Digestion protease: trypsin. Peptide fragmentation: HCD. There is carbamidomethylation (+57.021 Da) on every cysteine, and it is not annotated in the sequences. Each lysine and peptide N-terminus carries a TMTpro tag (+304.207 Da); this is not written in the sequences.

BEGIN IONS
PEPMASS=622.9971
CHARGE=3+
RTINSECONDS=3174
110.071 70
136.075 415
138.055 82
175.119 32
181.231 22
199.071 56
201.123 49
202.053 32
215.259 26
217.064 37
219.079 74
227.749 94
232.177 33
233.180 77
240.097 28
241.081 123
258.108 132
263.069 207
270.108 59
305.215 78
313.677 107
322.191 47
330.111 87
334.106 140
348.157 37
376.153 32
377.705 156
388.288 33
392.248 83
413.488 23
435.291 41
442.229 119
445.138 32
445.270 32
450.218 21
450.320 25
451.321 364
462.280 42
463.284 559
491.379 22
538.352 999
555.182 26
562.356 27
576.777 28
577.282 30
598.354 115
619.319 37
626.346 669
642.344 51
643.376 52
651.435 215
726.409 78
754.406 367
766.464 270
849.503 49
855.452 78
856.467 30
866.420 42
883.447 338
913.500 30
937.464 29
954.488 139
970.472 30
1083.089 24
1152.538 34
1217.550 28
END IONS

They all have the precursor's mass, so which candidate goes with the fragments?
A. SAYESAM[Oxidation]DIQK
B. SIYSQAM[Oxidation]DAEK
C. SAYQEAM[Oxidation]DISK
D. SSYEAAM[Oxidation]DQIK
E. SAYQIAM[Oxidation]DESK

Chosen: C (SAYQEAM[Oxidation]DISK). The b and y ion matches total 4 for A, 2 for B, 11 for C, 3 for D and 6 for E.

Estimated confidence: almost certain, 99%
Peak assignments: immonium Y = 136.08 | int(IS) = 201.12 | int(AM[Oxidation]) = 219.08 | int(QE-18) = 240.10 | int(QE) = 258.11 | int(M[Oxidation]D) = 263.07 | intact tag = 305.22 | int(AM[Oxidation]D) = 334.11 | int(M[Oxidation]DI) = 376.15 | b1 = 392.25 | a2 = 435.29 | b2-18 = 445.27 | y1 = 451.32 | b2 = 463.28 | y2 = 538.35 | a3 = 598.35 | b3 = 626.35 | y3 = 651.44 | a4 = 726.41 | b4 = 754.41 | y4 = 766.46 | y5-64 = 849.50 | a5 = 855.45 | b5-17 = 866.42 | b5 = 883.45 | y5 = 913.50 | b6-17 = 937.46 | b6 = 954.49